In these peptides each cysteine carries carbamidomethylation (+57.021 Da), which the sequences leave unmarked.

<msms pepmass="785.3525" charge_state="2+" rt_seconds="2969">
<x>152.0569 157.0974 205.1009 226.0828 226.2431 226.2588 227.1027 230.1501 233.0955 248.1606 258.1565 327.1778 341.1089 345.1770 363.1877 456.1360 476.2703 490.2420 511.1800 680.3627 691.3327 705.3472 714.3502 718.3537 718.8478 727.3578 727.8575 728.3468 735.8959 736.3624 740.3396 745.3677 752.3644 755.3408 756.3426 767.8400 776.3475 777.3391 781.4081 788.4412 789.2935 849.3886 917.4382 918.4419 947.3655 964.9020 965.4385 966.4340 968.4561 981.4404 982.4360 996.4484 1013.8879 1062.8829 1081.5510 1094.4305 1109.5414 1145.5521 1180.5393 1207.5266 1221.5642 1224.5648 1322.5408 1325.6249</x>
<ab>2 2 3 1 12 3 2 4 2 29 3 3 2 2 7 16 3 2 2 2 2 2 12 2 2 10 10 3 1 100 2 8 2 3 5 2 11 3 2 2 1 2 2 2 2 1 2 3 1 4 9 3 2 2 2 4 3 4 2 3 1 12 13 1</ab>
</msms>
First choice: RTS[Phospho]YSNTGFLDTK
Estimated probability: 0.95
Not ruled out: none
Modified residues: phosphorylation on S3 | Molecular formula: C64H101N18O26P | Mass error: +2.1 ppm | Cleavages seen: 8 of 12 | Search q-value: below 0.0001 | Neutral mass: 1568.690 Da | Order not fixed by the main ion series: R1-T2, Y4-N6, T12-K13
Assignments: 230.1501 y2-H2O, 248.1606 y2, 258.1565 b2, 327.1778 b3-H3PO4, 345.1770 y3-H2O, 363.1877 y3, 476.2703 y4, 490.2420 b4-H3PO4, 680.3627 y6, 736.3624 p-H3PO4++, 776.3475 p-H2O++, 781.4081 y7, 789.2935 b6, 849.3886 b8-H3PO4, 947.3655 b8, 996.4484 b9-H3PO4, 1094.4305 b9, 1109.5414 b10-H3PO4, 1145.5521 y10, 1224.5648 b11-H3PO4, 1322.5408 b11, 1325.6249 b12-H3PO4

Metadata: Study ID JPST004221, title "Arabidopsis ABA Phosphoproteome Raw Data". This one is from Arabidopsis thaliana. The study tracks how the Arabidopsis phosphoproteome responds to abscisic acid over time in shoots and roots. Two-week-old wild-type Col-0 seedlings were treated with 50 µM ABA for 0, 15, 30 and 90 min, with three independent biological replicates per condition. Sample details: strain: Col-0; genotype: wild type; material: root; treatment: abscisic acid (ABA); dose: 50 µM; time: 0 min; extract: phosphopeptide enrichment (HAMMOC). Enzymatic digestion was performed using trypsin. Spectra were acquired by HCD fragmentation; the instrument was Q Exactive.